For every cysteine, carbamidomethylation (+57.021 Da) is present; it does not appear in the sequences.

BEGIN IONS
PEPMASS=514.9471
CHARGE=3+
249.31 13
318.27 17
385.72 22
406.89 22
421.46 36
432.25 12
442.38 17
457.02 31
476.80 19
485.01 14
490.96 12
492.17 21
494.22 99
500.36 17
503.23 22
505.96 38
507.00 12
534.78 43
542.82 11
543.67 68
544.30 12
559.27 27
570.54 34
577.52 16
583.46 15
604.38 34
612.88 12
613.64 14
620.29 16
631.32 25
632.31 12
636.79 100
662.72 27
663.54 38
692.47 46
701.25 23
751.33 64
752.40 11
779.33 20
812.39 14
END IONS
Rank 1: FAVAAAPAAAASSAPAAK
Confidence: highly likely, 90%
Modifications: none
Precursor mass error: -0.5 ppm
Intensity explained: 35%
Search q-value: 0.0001
Peaks accounted for:
ion	m/z
b13++	543.67
b13-H2O++	534.78
b16++	663.54
b10++	421.46
b14-H2O++	570.54
b11++ or y5	457.02
y7	631.32
b9++	385.72
b3	318.27
b12++	500.36
y15++	613.64
a5	432.25
y7 iso1	632.31
y6	544.30

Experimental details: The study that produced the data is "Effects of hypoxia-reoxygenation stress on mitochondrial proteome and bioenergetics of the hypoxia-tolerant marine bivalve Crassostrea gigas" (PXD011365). Sample origin: Magallana gigas. Sample conditions: material: gill mitochondria; extract: phosphoprotein-enriched mitochondrial proteins. Protease for the digest: trypsin. Low-resolution MS/MS; allow 0.5 m/z on fragment masses.